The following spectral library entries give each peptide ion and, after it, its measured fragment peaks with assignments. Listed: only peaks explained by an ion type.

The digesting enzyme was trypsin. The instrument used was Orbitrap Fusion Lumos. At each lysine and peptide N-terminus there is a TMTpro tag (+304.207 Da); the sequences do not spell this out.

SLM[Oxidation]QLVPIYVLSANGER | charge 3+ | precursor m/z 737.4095
305.215   154 "intact tag"
374.206   154 "internal-PIY"
505.331   406 "b2"
546.263   106 "y5"
633.292   236 "y6"
652.365   377 "b3"
746.377   166 "y7"
780.422   661 "b4"
829.506   87 "b5-CH4SO"
845.447   147 "y8"
893.503   201 "b5"
928.576   77 "b6-CH4SO"
990.510   108 "y9-H2O"
992.576   160 "b6"
1008.506   231 "y9"
1218.646   999 "y11"
1317.706   96 "y12"
Certainty: confident

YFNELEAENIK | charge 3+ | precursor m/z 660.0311
120.081   88 "F immonium"
173.092   55 "internal-EA-CO"
201.087   57 "internal-EA"
215.139   54 "internal-EL-CO"
226.082   45 "internal-NE-H2O"
243.133   78 "internal-EL"
244.092   65 "internal-NE"
262.118   44 "internal-FN"
305.215   71 "intact tag"
440.282   58 "a1"
451.320   999 "y1"
468.277   345 "b1"
564.404   211 "y2"
615.344   256 "b2"
678.450   169 "y3"
729.386   359 "b3"
790.462   45 "y4-NH3"
807.490   72 "y4"
830.437   97 "a4"
858.430   984 "b4"
861.496   75 "y5-NH3"
971.515   167 "b5"
1007.568   42 "y6"
1100.566   77 "b6"
1101.563   88 "b6+i"
Certainty: confident

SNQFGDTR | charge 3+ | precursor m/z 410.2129
120.081   401 "F immonium"
175.119   180 "y1"
259.140   87 "y2-NH3"
276.167   999 "y2"
305.214   305 "intact tag"
392.248   342 "b1"
448.215   398 "y4"
478.294   70 "a2"
506.291   277 "b2"
595.282   186 "y5"
606.354   84 "a3"
617.325   66 "b3-NH3"
634.350   177 "b3"
Certainty: confident